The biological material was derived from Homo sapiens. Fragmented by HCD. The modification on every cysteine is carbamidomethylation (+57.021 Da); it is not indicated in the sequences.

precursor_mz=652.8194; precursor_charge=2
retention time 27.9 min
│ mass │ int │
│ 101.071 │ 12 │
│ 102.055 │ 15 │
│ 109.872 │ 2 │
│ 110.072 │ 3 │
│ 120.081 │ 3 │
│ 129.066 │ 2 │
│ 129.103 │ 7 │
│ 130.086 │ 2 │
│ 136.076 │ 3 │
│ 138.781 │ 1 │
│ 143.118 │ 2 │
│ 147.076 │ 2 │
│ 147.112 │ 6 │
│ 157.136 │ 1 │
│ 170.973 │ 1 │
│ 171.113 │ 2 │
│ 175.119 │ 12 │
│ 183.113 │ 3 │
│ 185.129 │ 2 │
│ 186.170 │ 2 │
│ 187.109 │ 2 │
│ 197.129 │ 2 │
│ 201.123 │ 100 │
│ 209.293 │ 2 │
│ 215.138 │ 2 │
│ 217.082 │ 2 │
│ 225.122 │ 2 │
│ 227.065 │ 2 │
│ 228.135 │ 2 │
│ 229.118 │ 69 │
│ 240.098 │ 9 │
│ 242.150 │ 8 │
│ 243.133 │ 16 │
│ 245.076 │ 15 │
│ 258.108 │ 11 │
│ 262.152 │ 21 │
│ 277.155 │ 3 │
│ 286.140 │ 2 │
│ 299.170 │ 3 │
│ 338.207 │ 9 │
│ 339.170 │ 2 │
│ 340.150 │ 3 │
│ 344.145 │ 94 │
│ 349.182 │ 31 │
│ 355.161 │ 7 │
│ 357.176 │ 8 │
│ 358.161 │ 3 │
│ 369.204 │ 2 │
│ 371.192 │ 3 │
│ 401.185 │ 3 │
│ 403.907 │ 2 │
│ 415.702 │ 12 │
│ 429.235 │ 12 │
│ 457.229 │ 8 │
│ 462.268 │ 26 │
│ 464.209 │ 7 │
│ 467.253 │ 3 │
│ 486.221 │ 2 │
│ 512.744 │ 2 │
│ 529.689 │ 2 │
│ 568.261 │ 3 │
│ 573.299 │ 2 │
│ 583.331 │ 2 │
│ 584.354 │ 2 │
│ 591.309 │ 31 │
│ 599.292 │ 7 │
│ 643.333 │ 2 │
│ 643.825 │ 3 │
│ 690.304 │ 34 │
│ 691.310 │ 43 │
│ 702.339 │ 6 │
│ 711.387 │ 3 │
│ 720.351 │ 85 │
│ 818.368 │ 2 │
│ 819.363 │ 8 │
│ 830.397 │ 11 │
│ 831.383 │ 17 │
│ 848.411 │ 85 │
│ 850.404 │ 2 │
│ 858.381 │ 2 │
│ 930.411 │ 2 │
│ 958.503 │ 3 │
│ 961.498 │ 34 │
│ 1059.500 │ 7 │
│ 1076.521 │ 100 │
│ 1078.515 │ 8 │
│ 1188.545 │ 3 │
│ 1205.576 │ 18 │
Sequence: VEDLQEELSSR - 0.99
Modifications: none; Theoretical neutral mass: 1303.6256 Da; Bond coverage: 10 of 10; From protein: Translation initiation factor IF-2, mitochondrial (MTIF2, P46199); Species: Homo sapiens; Order not shown by the fragments: none
Peak labels:
175.119,y1
262.152,y2
349.182,y3
462.268,y4
591.309,y5
720.351,y6
848.411,y7
961.498,y8
1076.521,y9
1205.576,y10
229.118,b2
344.145,b3
457.229,b4
573.299,y5-H2O
702.339,y6-H2O
830.397,y7-H2O
831.383,y7-NH3
415.702,y7-H2O++
1059.500,y9-NH3
1188.545,y10-NH3
568.261,b5-NH3
201.123,a2
429.235,a4
215.138,int. EL-CO
217.082,int. ED-CO
225.122,int. EL-H2O
227.065,int. ED-H2O
240.098,int. QE-H2O
242.150,int. LQ
243.133,int. EL
245.076,int. ED
258.108,int. QE
340.150,int. EDL-H2O
357.176,int. DLQ
358.161,int. EDL
371.192,int. LQE
486.221,int. EDLQ
101.071,immonium Q
102.055,immonium E